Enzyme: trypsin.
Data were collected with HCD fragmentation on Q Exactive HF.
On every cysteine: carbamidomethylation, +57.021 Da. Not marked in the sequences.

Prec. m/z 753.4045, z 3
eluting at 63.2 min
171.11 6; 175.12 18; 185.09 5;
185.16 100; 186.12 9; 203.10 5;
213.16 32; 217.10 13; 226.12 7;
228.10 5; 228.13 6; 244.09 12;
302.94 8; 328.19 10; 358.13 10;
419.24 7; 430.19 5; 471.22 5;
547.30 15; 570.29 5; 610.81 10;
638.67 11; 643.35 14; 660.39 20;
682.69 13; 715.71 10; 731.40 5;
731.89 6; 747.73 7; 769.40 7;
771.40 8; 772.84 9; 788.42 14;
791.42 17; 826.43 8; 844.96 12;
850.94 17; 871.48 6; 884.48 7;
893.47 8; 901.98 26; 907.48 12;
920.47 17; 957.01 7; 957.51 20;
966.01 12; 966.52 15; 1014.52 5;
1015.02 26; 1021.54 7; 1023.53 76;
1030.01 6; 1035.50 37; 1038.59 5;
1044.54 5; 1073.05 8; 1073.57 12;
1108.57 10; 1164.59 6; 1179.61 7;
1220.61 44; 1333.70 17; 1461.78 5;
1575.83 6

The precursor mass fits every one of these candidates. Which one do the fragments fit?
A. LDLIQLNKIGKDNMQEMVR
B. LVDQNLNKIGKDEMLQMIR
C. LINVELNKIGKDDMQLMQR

B, LVDQNLNKIGKDEMLQMIR. Matched fragment ions of the b and y series: 2 for A, 23 for B and 3 for C.

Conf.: 0.99
Ion assignments: 175.12 [y1+], 419.24 [y3+], 547.30 [y4+], 660.39 [y5+], 791.42 [y6+], 920.47 [y7+], 1035.50 [y8+], 1220.61 [y10+], 610.81 [y10++], 1333.70 [y11+], 1461.78 [y12+], 731.40 [y12++], 1575.83 [y13+], 788.42 [y13++], 844.96 [y14++], 901.98 [y15++], 966.01 [y16++], 1023.53 [y17++], 682.69 [y17+++], 1073.05 [y18++], 715.71 [y18+++], 213.16 [b2+], 328.19 [b3+], 570.29 [b5+], 1038.59 [b9+], 643.35 [y5-NH3+], 893.47 [y15-NH3++], 957.01 [y16-H2O++], 957.51 [y16-NH3++], 1014.52 [y17-H2O++], 1015.02 [y17-NH3++], 185.16 [a2+], 747.73 [precursor-NH3+++], 171.11 [internal IG], 186.12 [internal GK], 228.13 [internal NL], 244.09 [internal DQ], 358.13 [internal DQN], 430.19 [internal GKDE], 471.22 [internal DQNL], 731.89 [y12++ isotope]